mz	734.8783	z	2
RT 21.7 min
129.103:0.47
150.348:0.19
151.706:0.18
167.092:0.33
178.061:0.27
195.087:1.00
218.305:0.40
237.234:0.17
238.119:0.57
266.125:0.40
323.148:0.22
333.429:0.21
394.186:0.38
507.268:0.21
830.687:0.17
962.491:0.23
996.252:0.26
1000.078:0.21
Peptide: GHAGAIVSGGKGGADSK
Confidence: 90%
PTMs: none
Chemical formula: C60H101N21O22
Theoretical neutral mass: 1467.7430 Da
Mass error: -0.7 ppm
Backbone bonds with an ion: 5 of 16
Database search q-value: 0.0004
Observed mass: 1467.742 Da
Termini: one end was not made by the enzyme
Residues whose order the peaks leave open: G1-H2, V7-K17
Fragment ions:
y1-H2O 129.103
a2 167.092
b2 195.087
b3 266.125
b4 323.148
b5 394.186
b6 507.268
y11 962.491

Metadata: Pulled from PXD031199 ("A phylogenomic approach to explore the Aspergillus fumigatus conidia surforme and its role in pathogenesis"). Recorded for this sample: material: conidial surface peptides (trypsin shaving); medium: potato dextrose agar. Digestion: trypsin. The peptides were measured on Q Exactive HF.